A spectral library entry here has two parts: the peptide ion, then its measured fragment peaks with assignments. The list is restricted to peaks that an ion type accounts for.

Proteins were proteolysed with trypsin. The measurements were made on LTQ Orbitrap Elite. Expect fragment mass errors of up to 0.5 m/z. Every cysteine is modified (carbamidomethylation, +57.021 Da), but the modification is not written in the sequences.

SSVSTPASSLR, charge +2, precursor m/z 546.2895
256.11 / 22 b3-H2O
375.40 / 8 y3
444.24 / 16 b5-H2O or y4-H2O
459.30 / 13 y9²⁺
462.35 / 14 y4
533.43 / 6 y5
537.08 / 61 p-H2O²⁺
630.40 / 100 y6
631.58 / 20 y6 M+1
731.62 / 21 y7
818.54 / 47 y8
Match probability: 99%

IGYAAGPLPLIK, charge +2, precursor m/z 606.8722
405.12 / 15 b4
448.27 / 17 a5
470.27 / 13 y4
476.21 / 26 b5
477.11 / 7 b5 M+1
521.79 / 10 y10²⁺
533.28 / 22 b6
598.15 / 53 p-H2O²⁺
680.53 / 41 y6
681.48 / 10 y6 M+1
737.50 / 100 y7
738.54 / 35 y7 M+1
743.38 / 14 b8
808.54 / 39 y8
809.62 / 15 y8 M+1
Match probability: 99%